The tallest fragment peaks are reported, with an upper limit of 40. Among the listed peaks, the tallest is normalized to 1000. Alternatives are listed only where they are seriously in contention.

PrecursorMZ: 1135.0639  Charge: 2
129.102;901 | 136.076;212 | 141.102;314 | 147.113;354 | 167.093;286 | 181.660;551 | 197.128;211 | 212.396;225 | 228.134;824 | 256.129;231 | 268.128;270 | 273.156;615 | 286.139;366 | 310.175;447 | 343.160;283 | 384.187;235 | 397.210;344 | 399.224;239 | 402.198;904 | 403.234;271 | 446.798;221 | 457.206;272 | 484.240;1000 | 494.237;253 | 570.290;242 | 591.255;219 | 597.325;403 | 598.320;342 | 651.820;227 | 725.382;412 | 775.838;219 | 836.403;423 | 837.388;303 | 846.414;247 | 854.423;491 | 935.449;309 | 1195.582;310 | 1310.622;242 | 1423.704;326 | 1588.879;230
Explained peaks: y_1 (147.113), y_2 (310.175), y_3 (397.210), y_4 (484.240), y_5 (597.325), y_6 (725.382), y_7 (854.423), y_10 (1195.582), y_11 (1310.622), y_12 (1423.704), b_2 (273.156), b_3 (402.198), b_7 (846.414), y_1-H2O (129.102), y_7-NH3 (837.388), b_2-NH3 (256.129), b_3-H2O (384.187), b_5-H2O (598.320), internal NI (228.134), internal IDN (343.160), internal IDNN (457.206), Imm-Y (136.076)
Interpretation: SK[+57.0215]ELTTEIDNNIEQISSYK
Certainty: 40%
Runners-up: [+57.0215]-SKELTTEIDNNIEQISSYK 30%
The peaks do not settle the modification site.
Neutral mass: 2268.113 Da

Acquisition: The sample derives from Mus musculus. The sample: material: keratinocytes; genotype: Cre-inducible TurboID-MAP3K1 transgenic. The digestion used trypsin. MS2 spectra: HCD, acquired on Orbitrap Eclipse.